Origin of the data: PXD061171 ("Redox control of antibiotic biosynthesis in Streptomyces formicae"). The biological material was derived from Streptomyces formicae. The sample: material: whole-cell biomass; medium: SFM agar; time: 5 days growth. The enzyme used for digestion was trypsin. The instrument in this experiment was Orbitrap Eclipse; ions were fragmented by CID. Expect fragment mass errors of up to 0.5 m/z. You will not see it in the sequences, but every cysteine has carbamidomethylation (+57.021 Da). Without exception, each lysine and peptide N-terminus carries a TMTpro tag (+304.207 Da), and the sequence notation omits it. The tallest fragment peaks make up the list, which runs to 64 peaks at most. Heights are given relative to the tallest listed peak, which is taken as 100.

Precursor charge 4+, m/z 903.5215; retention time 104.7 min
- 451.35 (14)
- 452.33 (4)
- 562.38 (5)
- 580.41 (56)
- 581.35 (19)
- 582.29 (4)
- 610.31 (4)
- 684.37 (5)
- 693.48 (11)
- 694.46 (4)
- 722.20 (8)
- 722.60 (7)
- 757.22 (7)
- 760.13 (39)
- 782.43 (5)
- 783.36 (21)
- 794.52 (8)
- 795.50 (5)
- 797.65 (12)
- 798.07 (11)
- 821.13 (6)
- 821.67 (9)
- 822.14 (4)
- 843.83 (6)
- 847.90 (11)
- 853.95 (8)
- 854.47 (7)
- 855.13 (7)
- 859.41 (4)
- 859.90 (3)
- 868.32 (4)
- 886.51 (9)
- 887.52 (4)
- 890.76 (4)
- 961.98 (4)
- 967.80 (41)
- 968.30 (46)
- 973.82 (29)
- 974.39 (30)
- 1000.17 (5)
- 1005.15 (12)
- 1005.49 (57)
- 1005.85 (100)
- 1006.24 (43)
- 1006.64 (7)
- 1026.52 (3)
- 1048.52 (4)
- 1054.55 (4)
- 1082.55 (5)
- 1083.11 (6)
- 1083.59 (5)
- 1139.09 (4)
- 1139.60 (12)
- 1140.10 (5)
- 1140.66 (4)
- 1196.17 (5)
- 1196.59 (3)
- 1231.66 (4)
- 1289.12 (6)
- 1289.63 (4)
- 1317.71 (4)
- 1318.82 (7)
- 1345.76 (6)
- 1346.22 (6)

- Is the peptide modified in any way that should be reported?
  No, there is none to report.

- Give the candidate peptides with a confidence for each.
  VSPKDDIETINTELILADLQTIEK (0.99)

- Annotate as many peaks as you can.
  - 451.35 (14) y1+
- 452.33 (4) y1+ iso1
- 562.38 (5) y2-H2O+
- 580.41 (56) y2+
- 581.35 (19) y2+ iso1
- 582.29 (4) ?
- 610.31 (4) ?
- 684.37 (5) ?
- 693.48 (11) y3+
- 694.46 (4) y3+ iso1
- 722.20 (8) ?
- 722.60 (7) ?
- 757.22 (7) ?
- 760.13 (39) ?
- 782.43 (5) ?
- 783.36 (21) ?
- 794.52 (8) y4+
- 795.50 (5) y4+ iso1
- 797.65 (12) b9++
- 798.07 (11) ?
- 821.13 (6) ?
- 821.67 (9) ?
- 822.14 (4) ?
- 843.83 (6) ?
- 847.90 (11) ?
- 853.95 (8) b10++
- 854.47 (7) ?
- 855.13 (7) ?
- 859.41 (4) ?
- 859.90 (3) ?
- 868.32 (4) ?
- 886.51 (9) ?
- 887.52 (4) ?
- 890.76 (4) ?
- 961.98 (4) ?
- 967.80 (41) ?
- 968.30 (46) ?
- 973.82 (29) ?
- 974.39 (30) ?
- 1000.17 (5) ?
- 1005.15 (12) ?
- 1005.49 (57) ?
- 1005.85 (100) ?
- 1006.24 (43) ?
- 1006.64 (7) ?
- 1026.52 (3) ?
- 1048.52 (4) ?
- 1054.55 (4) ?
- 1082.55 (5) ?
- 1083.11 (6) ?
- 1083.59 (5) ?
- 1139.09 (4) ?
- 1139.60 (12) b15++
- 1140.10 (5) ?
- 1140.66 (4) ?
- 1196.17 (5) ?
- 1196.59 (3) ?
- 1231.66 (4) ?
- 1289.12 (6) ?
- 1289.63 (4) ?
- 1317.71 (4) ?
- 1318.82 (7) ?
- 1345.76 (6) ?
- 1346.22 (6) ?